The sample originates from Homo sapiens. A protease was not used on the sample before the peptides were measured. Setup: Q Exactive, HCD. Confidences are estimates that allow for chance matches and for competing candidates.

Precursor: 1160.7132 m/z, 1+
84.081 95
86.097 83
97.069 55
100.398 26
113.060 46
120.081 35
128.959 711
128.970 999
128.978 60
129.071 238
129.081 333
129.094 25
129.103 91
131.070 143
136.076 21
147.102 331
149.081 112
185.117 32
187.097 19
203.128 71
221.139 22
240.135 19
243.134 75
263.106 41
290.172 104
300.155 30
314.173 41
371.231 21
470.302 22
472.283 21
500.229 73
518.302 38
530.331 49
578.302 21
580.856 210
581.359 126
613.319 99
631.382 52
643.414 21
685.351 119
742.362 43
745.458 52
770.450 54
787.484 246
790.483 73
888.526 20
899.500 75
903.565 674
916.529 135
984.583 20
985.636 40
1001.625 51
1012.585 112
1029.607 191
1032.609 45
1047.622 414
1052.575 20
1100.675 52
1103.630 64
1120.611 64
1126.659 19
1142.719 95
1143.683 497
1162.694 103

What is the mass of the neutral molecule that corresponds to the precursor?
Using (m/z − 1.00728) × 1, the mass is 1159.706 Da.

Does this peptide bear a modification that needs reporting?
No modifications to list.

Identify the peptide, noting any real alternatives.
KEIFLRELI
Certainty: 90%

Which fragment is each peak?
{"K-NH3 immonium": 84.081, "L/I immonium": 86.097, "F immonium": 120.081, "b3": 371.231, "b4": 518.302, "y4": 530.331, "b5": 631.382, "y5": 643.414, "b6-NH3": 770.450, "b6": 787.484, "y6": 790.483, "a7": 888.526, "b7-NH3": 899.500, "y7": 903.565, "b7": 916.529, "b8-NH3": 1012.585, "b8": 1029.607, "y8": 1032.609, "precursor-NH3": 1143.683}

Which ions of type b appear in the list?
b3, b4, b5, b6, b7 and b8.

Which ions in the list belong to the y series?
y4, y5, y6, y7 and y8.